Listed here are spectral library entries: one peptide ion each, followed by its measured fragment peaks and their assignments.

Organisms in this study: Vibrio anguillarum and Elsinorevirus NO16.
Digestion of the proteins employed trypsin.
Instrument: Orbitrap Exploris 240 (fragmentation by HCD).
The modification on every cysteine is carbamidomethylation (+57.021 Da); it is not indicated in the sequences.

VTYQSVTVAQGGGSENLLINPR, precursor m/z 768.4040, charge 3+
101.071;31 <imm Q>
128.107;12
136.076;59 <imm Y>
158.092;7 <y1-NH3>
173.128;31 <a2>
175.119;24 <y1>
181.097;9
183.076;7
183.113;11 <b2-H2O>
198.088;8
199.070;9
200.103;17 <internal AQ>
200.140;10 <internal NL-CO>
201.123;30 <b2>
228.134;7 <internal NL>
237.123;10 <internal TY-CO>
255.143;23 <y2-NH3>
265.119;9 <internal TY>
270.146;10 <internal SVT-H2O>
272.171;84 <y2>
288.157;7 <internal SVT>
292.129;35 <internal YQ>
297.156;7
331.124;7 <internal SEN>
341.218;9 <internal NLL>
346.176;10 <b3-H2O>
361.150;8
369.194;17
370.135;7
386.214;100 <y3>
388.148;7 <internal GSEN>
393.176;15 <internal TYQ>
398.203;8
460.219;7
462.203;9
492.246;11 <b4>
499.298;89 <y4>
543.257;11
561.265;20 <b5-H2O>
579.284;14
612.383;100 <y5>
615.285;10
633.328;7
660.341;16 <b6-H2O>
668.851;9 <y13-H2O 2+>
678.353;10
725.468;35 <y6>
726.309;9
743.367;18
761.382;26 <b7-H2O>
779.393;12 <b7>
814.378;8
839.508;53 <y7>
842.437;10
860.449;10 <b8-H2O>
968.554;28 <y8>
1055.584;16 <y9>
1112.597;21 <y10>
1169.619;23 <y11>
1209.627;11 <y12-NH3>
1226.648;73 <y12>
1337.697;11
1354.719;11 <y13>
1425.751;12 <y14>
Estimated probability: 99%

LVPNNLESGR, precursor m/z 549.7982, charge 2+
112.087;2 <imm R-NH3>
115.086;5
125.071;3
158.092;4 <y1-NH3>
167.081;9
175.119;9 <y1>
184.108;9 <internal PN-CO>
185.164;61 <a2>
195.077;2
212.103;34 <internal PN>
213.159;12 <b2>
215.113;2 <y2-NH3>
227.138;3
228.134;2 <internal NL>
229.093;4 <internal NN>
232.140;4 <y2>
255.133;2
298.147;2
302.147;2 <y3-NH3>
309.119;5
319.172;24 <y3>
320.171;2
325.150;1
326.145;16 <internal PNN>
327.127;3
342.175;2 <internal NNL>
377.181;4
378.169;2
394.207;4
395.195;3 <y7 2+>
411.235;3
412.699;2
422.199;2
426.203;2
426.695;9
430.204;5 <y4-H2O>
434.714;1 <y8-H2O 2+>
435.209;9 <y8-NH3 2+>
439.230;4 <internal PNNL>
443.722;40 <y8 2+>
448.214;31 <y4>
458.198;5
502.275;3
534.218;2
561.298;20 <y5>
568.272;3 <internal PNNLE>
571.280;2
609.334;4
615.358;3
641.289;5
658.316;7 <y6-NH3>
675.341;46 <y6>
692.375;2
744.396;3
755.333;4
756.346;2
772.358;15 <y7-NH3>
789.384;65 <y7>
799.372;2
800.352;12
845.452;4
868.422;2 <y8-H2O>
869.410;7 <y8-NH3>
886.436;100 <y8>
Estimated probability: 99%

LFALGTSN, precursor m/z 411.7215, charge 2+
112.087;15
114.092;8
120.080;50 <imm F>
120.478;7
129.066;7
133.061;100 <y1>
159.077;12 <internal GT>
175.119;13
180.375;6
193.098;11
202.084;11 <y2-H2O>
203.066;20 <y2-NH3>
208.636;8
220.093;29 <y2>
225.124;7
228.099;7
233.165;42 <a2>
258.167;11
261.159;44 <b2>
274.185;11
294.147;7
332.196;23 <b3>
385.156;7
385.218;8
402.248;17
402.703;14
502.278;9
580.302;11
658.646;8
Estimated probability: 95%

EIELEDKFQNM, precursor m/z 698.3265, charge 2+
101.071;3 <imm Q>
102.055;28 <a1>
104.053;11 <imm M>
120.081;11 <imm F>
129.067;9
129.102;22
150.058;11 <y1>
165.102;3
170.118;5
197.128;48
205.064;4
215.139;100 <a2>
215.165;3
225.123;22 <b2-H2O>
226.119;5
229.065;2
230.048;5
232.140;3
243.105;3
243.134;32 <b2>
244.129;11 <internal DK>
247.075;8 <y2-NH3>
264.101;12 <y2>
276.134;6 <internal FQ>
326.174;3
337.153;5
354.165;19 <b3-H2O>
355.162;6 <internal EDK-H2O>
358.161;6 <internal LED>
372.177;15 <b3>
373.175;6 <internal EDK>
374.148;3 <y3-H2O>
391.200;3 <internal DKF>
467.250;3 <b4-H2O>
487.202;3 <internal ELED>
502.231;6
519.256;4 <internal DKFQ>
520.241;4 <internal EDKF>
615.306;5
630.288;4
633.322;6
634.303;3
648.300;4
667.326;5 <y5>
680.413;5
681.391;8
726.340;3
744.354;10
761.391;4
762.366;5
763.337;3
765.327;4 <y6-NH3>
782.343;9 <y6>
890.433;2
894.371;4 <y7-NH3>
911.394;4 <y7>
968.477;3
986.480;3 <b8-H2O>
987.459;3 <b8-NH3>
1004.491;4 <b8>
1005.468;3
1024.486;4 <y8>
1247.619;2
1412.153;3
Estimated probability: 99%

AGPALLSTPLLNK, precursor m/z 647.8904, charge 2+
101.071;12 <a2>
102.055;20
110.071;10
115.086;4
116.035;5
120.081;71
129.066;6 <b2>
129.103;7 <y1-H2O>
133.061;100
133.074;4
141.103;4
169.097;9
172.072;10
215.138;4
226.083;4
226.119;13 <b3>
233.165;7
240.098;7
243.134;6
244.093;8
246.145;14
252.109;4
258.109;7
261.158;10 <y2>
269.161;6 <a4>
282.181;8
283.103;12
284.089;5
297.155;8 <b4>
301.115;13
337.116;6
365.219;3
372.150;4
374.238;6 <y3>
382.246;7 <a5>
390.189;6
394.136;5
410.236;6 <b5>
412.148;8
430.159;5
437.215;8
439.724;3
480.218;7
506.241;4
543.242;4
551.252;15
552.263;5
584.375;19 <y5>
636.345;4
664.335;15
666.286;9
710.843;6
762.346;6
765.358;9
772.451;10 <y7>
779.369;41
850.444;10
860.418;7
878.435;48
885.541;15 <y8>
991.519;20
998.635;8 <y9>
1120.570;11
1177.587;6
Estimated probability: 99%